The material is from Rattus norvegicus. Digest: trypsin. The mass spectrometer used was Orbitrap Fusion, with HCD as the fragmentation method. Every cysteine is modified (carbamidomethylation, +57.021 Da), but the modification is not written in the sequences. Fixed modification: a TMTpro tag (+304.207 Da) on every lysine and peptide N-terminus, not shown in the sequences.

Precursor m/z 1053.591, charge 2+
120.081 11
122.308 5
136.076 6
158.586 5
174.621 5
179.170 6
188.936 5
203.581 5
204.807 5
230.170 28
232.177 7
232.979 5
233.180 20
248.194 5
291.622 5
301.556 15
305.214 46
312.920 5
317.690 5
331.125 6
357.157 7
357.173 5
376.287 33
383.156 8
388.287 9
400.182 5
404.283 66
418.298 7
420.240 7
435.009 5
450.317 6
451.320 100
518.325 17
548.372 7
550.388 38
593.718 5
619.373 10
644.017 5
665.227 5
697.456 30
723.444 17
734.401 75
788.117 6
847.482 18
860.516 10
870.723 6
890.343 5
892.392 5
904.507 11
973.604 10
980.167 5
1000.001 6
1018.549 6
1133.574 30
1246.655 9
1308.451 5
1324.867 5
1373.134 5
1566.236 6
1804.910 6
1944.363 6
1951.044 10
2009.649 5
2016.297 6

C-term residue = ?
Lysine, written K.

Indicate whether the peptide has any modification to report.
None to report.

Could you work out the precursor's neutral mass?
2105.167 Da, which is the difference m/z − 1.00728 multiplied by 2.

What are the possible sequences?
- VNTDLGNDLYFVK (confidence 99%)

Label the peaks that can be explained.
Imm-F (120.081); Imm-Y (136.076); tag ion (305.214); NTD internal (331.125); a_1 (376.287); DLGN internal (400.182); b_1 (404.283); y_1 (451.320); b_2 (518.325); y_2 (550.388); b_3 (619.373); y_3 (697.456); b_4 (734.401); b_5 (847.482); y_4 (860.516); b_6 (904.507); y_5 (973.604); b_7 (1018.549); b_8 (1133.574); b_9 (1246.655)